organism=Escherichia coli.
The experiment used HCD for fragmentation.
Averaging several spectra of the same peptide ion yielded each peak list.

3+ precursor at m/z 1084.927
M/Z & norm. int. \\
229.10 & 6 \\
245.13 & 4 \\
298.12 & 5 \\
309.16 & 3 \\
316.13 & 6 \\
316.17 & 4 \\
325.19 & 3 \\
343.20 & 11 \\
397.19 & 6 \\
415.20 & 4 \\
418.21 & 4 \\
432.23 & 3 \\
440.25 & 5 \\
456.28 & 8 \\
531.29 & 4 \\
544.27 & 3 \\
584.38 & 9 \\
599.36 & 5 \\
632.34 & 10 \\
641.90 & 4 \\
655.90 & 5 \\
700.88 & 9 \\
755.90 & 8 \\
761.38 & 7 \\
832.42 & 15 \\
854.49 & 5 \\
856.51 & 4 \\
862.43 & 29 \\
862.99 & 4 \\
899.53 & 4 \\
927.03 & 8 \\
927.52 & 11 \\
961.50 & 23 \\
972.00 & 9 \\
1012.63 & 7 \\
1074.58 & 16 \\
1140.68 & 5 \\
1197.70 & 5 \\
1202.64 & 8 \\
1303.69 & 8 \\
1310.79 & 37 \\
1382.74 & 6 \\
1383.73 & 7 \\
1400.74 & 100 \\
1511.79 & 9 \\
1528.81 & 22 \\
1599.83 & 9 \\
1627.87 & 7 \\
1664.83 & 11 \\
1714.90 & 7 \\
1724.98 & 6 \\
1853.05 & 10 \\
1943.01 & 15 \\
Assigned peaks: 418.21 (y3) | 531.29 (y4) | 632.34 (y5) | 761.38 (y6) | 862.43 (y7) | 961.50 (y8) | 1074.58 (y9) | 1202.64 (y10) | 1303.69 (y11) | 1400.74 (y12) | 700.88 (y12++) | 1528.81 (y13) | 1627.87 (y14) | 1714.90 (y15) | 1943.01 (y17) | 972.00 (y17++) | 343.20 (b3) | 456.28 (b4) | 584.38 (b5) | 899.53 (b8) | 1012.63 (b9) | 1140.68 (b10) | 1197.70 (b11) | 599.36 (b11++) | 1310.79 (b12) | 655.90 (b12++) | 1724.98 (b16) | 862.99 (b16++) | 1853.05 (b17) | 927.03 (b17++) | 1382.74 (y12-H2O) | 1383.73 (y12-NH3) | 1511.79 (y13-NH3) | 755.90 (y13-H2O++) | 325.19 (b3-H2O) | 854.49 (b16-NH3++) | 229.10 (internal-PM) | 245.13 (internal-PF) | 298.12 (internal-PMS-H2O) | 316.13 (internal-PMS) | 316.17 (internal-PFA) | 415.20 (internal-PMSV) | 440.25 (internal-PTQL) | 927.52 (b17++ isotope)
Suggested sequence: KVDIKPFAIQGLPMSVQPTQLVTETLNER (99%)
Modifications: none
Order not fixed by the main ion series: K1-D3, P6-A8, P13-M14, N27-R29